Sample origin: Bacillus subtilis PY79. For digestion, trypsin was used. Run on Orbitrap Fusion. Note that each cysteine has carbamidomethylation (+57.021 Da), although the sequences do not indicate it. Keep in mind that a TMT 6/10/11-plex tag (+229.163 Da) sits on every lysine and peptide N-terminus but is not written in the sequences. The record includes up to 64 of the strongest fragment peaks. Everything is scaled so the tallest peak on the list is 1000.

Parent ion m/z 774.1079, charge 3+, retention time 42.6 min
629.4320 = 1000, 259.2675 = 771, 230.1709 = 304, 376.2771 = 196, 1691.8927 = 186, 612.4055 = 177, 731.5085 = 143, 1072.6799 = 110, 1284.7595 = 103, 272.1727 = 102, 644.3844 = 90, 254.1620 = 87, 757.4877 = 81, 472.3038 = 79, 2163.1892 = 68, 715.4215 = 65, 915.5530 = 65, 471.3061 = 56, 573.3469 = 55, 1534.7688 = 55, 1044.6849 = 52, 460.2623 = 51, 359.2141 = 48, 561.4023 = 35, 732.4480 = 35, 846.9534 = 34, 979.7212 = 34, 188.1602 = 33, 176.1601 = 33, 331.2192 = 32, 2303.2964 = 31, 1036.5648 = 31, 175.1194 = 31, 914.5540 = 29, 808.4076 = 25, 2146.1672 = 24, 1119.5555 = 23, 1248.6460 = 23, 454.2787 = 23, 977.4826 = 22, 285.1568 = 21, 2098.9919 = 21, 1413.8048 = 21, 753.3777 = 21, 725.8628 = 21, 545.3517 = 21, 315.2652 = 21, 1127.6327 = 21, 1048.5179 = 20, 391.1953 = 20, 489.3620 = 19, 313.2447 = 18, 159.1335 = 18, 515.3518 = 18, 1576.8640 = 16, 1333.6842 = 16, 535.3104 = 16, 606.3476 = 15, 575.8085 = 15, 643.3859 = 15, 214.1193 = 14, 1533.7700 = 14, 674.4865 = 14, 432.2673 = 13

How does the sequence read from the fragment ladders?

The precursor m/z of 774.1079 at charge 3+ translates to a neutral mass of 2319.302 Da.

With water plus a proton (19.018) as the starting point, the y ladder from the C-terminus reads:
y1 376.2771: +357.2593 = K(+229.16)
y3 629.4320: +253.1549 = a gap that fits P + R (order open)
y ion 1036.5648: +407.1328 = an unresolved gap
y ion 1248.6460: +212.0812 = a gap that fits D + P (order open)
Going from the last y ion to the whole peptide (MH+): 1071.66 = an unresolved gap

The b series goes from the N-terminus, and its starting value is a proton (1.007):
b1 359.2141: +358.2068 = E with the terminal +229.16
b2 460.2623: +101.0482 = T
b3 573.3469: +113.0846 = L/I
b4 644.3844: +71.0375 = A
b5 715.4215: +71.0371 = A
b6 1072.6799: +357.2584 = K(+229.16)
b8 1284.7595: +212.0796 = a gap that fits D + P (order open)
b9 1413.8048: +129.0453 = E
b10 1576.8640: +163.0592 = Y
b11 1691.8927: +115.0287 = D
Interval from the last b ion to the full peptide (MH+ less H2O): 610.41 = an unresolved gap

The steps fix ETLAAK<gap 212.0796>EYD<gap 253.1549>K, where a mass stands for residues that they leave open. Any L could be I.

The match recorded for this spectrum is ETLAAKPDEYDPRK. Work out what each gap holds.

PD weighs 212.080, for the gap of 212.0796.
PR weighs 253.154, for the gap of 253.1549.
Its calculated mass is 2319.304 Da, and the precursor gives 2319.302.

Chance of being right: 0.99
Identified fragments:
* 230.1709 = tag ion
* 254.1620 = int. PR
* 331.2192 = a1
* 359.2141 = b1
* 376.2771 = y1
* 432.2673 = a2
* 460.2623 = b2
* 515.3518 = y2-NH3
* 545.3517 = a3
* 573.3469 = b3
* 612.4055 = y3-NH3
* 629.4320 = y3
* 644.3844 = b4
* 715.4215 = b5
* 1036.5648 = y6
* 1044.6849 = a6
* 1072.6799 = b6
* 1248.6460 = y8
* 1284.7595 = b8
* 1413.8048 = b9
* 1576.8640 = b10
* 1691.8927 = b11